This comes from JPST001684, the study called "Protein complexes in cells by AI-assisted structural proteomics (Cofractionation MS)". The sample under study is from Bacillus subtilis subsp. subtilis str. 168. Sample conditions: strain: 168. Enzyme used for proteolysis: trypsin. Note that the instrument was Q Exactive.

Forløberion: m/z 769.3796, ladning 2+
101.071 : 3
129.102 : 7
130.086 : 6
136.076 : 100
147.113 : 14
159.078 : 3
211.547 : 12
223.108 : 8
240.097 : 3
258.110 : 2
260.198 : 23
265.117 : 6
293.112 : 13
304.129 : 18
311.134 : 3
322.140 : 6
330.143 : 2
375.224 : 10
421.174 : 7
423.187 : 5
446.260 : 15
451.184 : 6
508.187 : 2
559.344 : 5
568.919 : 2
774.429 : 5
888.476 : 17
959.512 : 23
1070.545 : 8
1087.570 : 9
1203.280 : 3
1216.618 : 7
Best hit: ASYEQANSQLADLK - 99%
PTMs: none | Calculated monoisotopic mass: 1536.7420 Da | Precursor error: +1.7 ppm | Cleavages seen: 11 of 13
Assignments: immonium Q at 101.071; y1-H2O at 129.102; y1-NH3 at 130.086; immonium Y at 136.076; y1 at 147.113; b2 at 159.078; int(EQ-H2O) at 240.097; int(EQ) at 258.110; y2 at 260.198; int(YE-CO) at 265.117; int(YE) at 293.112; b3-H2O at 304.129; b3 at 322.140; int(NSQ) at 330.143; y3 at 375.224; int(YEQ) at 421.174; a4 at 423.187; y4 at 446.260; b4 at 451.184; y5 at 559.344; y7 at 774.429; y8 at 888.476; y9 at 959.512; y10-NH3 at 1070.545; y10 at 1087.570; y11 at 1216.618